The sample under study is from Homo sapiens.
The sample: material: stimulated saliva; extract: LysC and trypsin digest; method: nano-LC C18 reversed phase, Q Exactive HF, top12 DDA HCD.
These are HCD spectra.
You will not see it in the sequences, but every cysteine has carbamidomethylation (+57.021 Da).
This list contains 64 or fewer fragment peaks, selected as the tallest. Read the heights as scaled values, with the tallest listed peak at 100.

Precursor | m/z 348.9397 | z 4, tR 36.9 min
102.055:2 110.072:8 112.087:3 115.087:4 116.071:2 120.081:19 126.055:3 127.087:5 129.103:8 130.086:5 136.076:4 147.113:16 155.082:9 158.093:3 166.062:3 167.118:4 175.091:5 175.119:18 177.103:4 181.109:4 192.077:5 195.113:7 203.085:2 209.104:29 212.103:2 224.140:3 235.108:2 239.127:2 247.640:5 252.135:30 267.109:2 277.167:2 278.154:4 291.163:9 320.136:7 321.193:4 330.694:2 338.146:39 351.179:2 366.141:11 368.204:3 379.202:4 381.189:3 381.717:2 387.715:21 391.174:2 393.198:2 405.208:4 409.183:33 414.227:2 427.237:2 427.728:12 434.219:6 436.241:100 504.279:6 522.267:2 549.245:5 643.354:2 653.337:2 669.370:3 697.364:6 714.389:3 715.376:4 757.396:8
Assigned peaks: 102.055 immonium E | 110.072 immonium H | 112.087 immonium R-NH3 | 158.093 y1-NH3 | 175.119 y1 | 181.109 a2 | 209.104 b2 | 212.103 internal-PN | 267.109 internal-HE | 291.163 y7+++ | 320.136 b3-H2O | 330.694 y5++ | 338.146 b3 | 368.204 internal-PNR | 379.202 y6-NH3++ | 381.189 a4 | 387.715 y6++ | 391.174 b4-H2O | 405.208 y3 | 409.183 b4 | 427.237 y7-H2O++ | 427.728 y7-NH3++ | 436.241 y7++ | 504.279 y4 | 522.267 b5 | 643.354 y5-NH3 | 697.364 internal-PNRVTE | 757.396 y6-NH3
Leading candidate: AHEALPNRVTER (99%)
PTMs: none
Precursor mass error: +2.0 ppm
Matched intensity: 63%
Residues the ladder does not order: A1-H2, T10-E11